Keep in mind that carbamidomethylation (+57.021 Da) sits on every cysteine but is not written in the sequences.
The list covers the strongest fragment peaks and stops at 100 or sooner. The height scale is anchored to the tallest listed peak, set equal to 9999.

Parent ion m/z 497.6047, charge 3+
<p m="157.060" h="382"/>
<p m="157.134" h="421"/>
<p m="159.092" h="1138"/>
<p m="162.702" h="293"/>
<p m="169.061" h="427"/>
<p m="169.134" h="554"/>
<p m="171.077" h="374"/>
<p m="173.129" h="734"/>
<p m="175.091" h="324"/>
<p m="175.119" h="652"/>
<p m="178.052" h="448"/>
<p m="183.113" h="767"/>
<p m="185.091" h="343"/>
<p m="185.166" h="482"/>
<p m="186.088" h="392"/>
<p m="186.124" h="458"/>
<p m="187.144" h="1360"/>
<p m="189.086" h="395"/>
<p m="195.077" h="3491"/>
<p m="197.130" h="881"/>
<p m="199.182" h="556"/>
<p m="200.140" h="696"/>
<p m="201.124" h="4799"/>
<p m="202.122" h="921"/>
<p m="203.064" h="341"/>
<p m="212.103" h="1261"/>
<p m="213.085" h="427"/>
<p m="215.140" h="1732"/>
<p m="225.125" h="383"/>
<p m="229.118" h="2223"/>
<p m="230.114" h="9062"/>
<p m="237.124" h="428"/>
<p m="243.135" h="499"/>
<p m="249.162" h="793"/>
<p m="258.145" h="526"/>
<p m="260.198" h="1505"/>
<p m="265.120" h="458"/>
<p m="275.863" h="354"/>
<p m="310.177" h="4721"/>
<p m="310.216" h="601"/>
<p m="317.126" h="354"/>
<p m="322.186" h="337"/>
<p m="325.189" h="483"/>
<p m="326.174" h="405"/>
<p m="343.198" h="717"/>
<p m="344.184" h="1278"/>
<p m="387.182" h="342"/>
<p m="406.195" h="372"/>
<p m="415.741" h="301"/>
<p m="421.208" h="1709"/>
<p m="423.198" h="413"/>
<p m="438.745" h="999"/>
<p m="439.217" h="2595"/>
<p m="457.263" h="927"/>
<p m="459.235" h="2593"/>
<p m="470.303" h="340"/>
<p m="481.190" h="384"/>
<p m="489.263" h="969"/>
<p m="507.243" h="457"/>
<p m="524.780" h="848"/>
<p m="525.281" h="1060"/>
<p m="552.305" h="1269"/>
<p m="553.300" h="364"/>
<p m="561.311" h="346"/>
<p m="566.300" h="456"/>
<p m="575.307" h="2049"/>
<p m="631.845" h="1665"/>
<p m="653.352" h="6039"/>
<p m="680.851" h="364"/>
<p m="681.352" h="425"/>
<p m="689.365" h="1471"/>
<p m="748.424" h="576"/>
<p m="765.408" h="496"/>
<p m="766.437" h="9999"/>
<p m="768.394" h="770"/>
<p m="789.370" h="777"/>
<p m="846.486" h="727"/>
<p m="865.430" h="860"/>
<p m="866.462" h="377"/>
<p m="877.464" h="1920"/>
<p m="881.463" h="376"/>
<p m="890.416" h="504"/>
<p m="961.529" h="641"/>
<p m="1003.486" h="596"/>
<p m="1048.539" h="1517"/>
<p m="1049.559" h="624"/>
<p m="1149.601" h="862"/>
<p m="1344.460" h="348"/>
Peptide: IDLTSDTEKEVIK (prob. 0.99)
Modified residues: none; Molecular formula: C64H111N15O25; Monoisotopic mass: 1489.7876 Da; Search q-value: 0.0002
Assigned peaks:
a2 201.124
b2 229.118
y2 260.198
y4-H2O 470.303
y9 2+ 524.780
y9 2+ isotope 525.281
y10-H2O 2+ 566.300
y10 2+ 575.307
y11 2+ 631.845
y12-NH3 2+ 680.851
y12-NH3 2+ isotope 681.352
y12 2+ 689.365
y7 846.486
y8 961.529
b9 1003.486
y9 1048.539
y10 1149.601
Likely also present: TQITIEYK, charge 2, m/z 498.28; its peaks: b2 230.114, y2 310.177, b3 343.198, y3 439.217, y4 552.305, y5 653.352, y6 766.437

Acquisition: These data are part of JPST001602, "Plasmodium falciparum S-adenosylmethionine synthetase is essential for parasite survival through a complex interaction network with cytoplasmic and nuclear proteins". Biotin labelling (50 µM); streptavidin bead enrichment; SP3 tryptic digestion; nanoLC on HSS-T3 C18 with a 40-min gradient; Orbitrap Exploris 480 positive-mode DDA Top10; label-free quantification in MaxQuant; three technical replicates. Sample conditions: organism: Plasmodium falciparum; strain: NF54; extract: streptavidin pull-down of biotinylated proteins; method: nanoLC-MS/MS Orbitrap Exploris 480 DDA positive mode. Digestion: trypsin. Precursors were fragmented using HCD.